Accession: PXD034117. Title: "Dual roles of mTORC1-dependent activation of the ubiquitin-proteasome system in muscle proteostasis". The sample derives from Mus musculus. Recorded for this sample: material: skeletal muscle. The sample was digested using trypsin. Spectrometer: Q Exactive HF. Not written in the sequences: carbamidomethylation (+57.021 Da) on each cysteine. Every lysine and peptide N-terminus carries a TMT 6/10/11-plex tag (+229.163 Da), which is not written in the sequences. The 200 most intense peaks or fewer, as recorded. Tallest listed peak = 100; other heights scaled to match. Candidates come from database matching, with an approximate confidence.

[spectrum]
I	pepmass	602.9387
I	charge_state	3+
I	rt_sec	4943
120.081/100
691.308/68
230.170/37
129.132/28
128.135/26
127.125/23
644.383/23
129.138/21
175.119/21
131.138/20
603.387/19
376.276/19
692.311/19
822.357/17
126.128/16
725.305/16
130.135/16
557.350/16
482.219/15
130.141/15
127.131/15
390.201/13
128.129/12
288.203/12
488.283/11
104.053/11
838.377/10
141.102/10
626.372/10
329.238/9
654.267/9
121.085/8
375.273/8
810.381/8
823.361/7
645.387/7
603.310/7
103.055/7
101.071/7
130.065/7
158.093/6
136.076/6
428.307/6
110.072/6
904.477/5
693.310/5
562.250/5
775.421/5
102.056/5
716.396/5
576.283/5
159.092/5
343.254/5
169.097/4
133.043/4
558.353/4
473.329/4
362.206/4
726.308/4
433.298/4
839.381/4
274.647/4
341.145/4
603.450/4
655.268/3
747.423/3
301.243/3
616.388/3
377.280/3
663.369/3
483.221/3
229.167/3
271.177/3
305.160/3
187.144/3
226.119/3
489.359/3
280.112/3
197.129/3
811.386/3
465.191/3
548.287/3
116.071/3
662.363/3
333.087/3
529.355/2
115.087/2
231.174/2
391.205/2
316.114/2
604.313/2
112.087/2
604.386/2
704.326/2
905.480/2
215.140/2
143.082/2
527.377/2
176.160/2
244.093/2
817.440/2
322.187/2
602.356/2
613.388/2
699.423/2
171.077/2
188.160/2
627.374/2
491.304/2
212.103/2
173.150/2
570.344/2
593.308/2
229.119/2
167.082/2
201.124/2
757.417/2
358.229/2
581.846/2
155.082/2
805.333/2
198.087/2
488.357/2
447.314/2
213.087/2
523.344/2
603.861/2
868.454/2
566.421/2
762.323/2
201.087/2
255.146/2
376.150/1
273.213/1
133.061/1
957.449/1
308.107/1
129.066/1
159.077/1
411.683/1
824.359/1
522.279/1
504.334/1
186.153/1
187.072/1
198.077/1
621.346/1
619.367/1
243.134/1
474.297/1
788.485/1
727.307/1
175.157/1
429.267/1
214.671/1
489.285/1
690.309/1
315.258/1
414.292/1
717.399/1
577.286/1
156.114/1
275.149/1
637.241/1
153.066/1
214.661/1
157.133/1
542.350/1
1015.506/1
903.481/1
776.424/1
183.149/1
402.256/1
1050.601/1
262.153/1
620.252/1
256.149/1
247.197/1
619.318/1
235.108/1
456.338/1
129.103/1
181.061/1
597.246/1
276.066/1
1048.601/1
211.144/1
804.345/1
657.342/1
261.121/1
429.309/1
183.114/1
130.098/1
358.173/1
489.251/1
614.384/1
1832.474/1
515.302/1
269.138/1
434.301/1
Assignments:
101.07: AG-CO internal
112.09: imm. R-NH3
120.08: imm. F
121.09: imm. F isotope
126.13: tag reporter
127.13: tag reporter
127.13: tag reporter
128.13: tag reporter
128.14: tag reporter
129.07: AG internal
129.13: tag reporter
129.14: tag reporter
130.14: tag reporter
130.14: tag reporter
131.14: tag reporter
133.04: imm. C(cam)
141.10: PA-CO internal
158.09: y1-NH3+
159.09: imm. W
169.10: PA internal
175.12: y1+
226.12: PAG internal
230.17: cleaved tag
231.17: cleaved tag isotope
244.09: AGD internal
276.07: DC internal
280.11: CF-CO internal
305.16: y2-NH3+
308.11: CF internal
322.19: y2+
333.09: GDC internal
341.15: PAGD internal
362.21: a1+
390.20: b1+
391.21: b1+ isotope
411.68: y7++
465.19: y3-NH3+
482.22: y3+
483.22: y3+ isotope
548.29: a2+
576.28: b2+
577.29: b2+ isotope
597.25: y4+
637.24: y5-NH3+
654.27: y5+
655.27: y5+ isotope
691.31: b3+
692.31: b3+ isotope
693.31: b3+ 2nd isotope
725.31: y6+
726.31: y6+ isotope
727.31: y6+ 2nd isotope
804.35: y7-H2O+
805.33: y7-NH3+
810.38: a4+
811.39: a4+ isotope
822.36: y7+
823.36: y7+ isotope
824.36: y7+ 2nd isotope
838.38: b4+
839.38: b4+ isotope
Ranking:
  CWDFFPAGDCFR [very high]
Chemical formula: C80[13C]4H112N19[15N]O21S2 | Mass error: +4.7 ppm | Explained intensity: 62% | Bonds covered: 11 of 11 | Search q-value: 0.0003 | Measured neutral mass: 1805.794 Da | Residues whose order the peaks leave open: none